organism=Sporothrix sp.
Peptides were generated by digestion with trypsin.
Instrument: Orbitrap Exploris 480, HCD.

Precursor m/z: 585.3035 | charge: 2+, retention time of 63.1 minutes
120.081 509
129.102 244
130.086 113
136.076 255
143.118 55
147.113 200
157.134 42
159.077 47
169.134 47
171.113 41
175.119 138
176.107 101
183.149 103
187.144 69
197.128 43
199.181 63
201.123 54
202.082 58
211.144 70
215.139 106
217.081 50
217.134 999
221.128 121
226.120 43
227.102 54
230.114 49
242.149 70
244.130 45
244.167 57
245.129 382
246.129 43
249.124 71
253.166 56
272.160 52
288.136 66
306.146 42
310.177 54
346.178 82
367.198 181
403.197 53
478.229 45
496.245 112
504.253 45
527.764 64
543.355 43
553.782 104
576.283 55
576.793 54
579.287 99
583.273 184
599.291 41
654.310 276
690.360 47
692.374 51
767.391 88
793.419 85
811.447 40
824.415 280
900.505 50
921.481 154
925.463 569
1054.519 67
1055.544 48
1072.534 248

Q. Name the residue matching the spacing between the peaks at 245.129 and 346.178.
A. The peaks are 101.049 apart, matching threonine (T) with residue mass 101.048.

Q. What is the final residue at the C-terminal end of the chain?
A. Lysine, i.e. K.

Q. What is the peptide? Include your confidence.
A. PFTGIASEGYK [90%]

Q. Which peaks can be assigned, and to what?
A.
* 120.08 = immonium F
* 129.10 = y1-H2O
* 130.09 = y1-NH3
* 136.08 = immonium Y
* 143.12 = internal GI-CO
* 147.11 = y1
* 159.08 = internal TG
* 171.11 = internal GI
* 217.08 = internal SE
* 217.13 = a2
* 221.13 = internal FT-CO
* 242.15 = internal GIA
* 245.13 = b2
* 249.12 = internal FT
* 272.16 = internal TGI
* 288.14 = internal FTG-H2O
* 306.15 = internal FTG
* 310.18 = y2
* 346.18 = b3
* 367.20 = y3
* 403.20 = b4
* 478.23 = y4-H2O
* 496.25 = y4
* 527.76 = y10-H2O++
* 576.28 = parent-H2O++
* 583.27 = y5
* 654.31 = y6
* 767.39 = y7
* 824.42 = y8
* 925.46 = y9
* 1054.52 = y10-H2O
* 1072.53 = y10

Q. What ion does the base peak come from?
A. You are looking at a2 at m/z 217.134, which corresponds to the first 2 residues (PF), charge 1+, minus CO.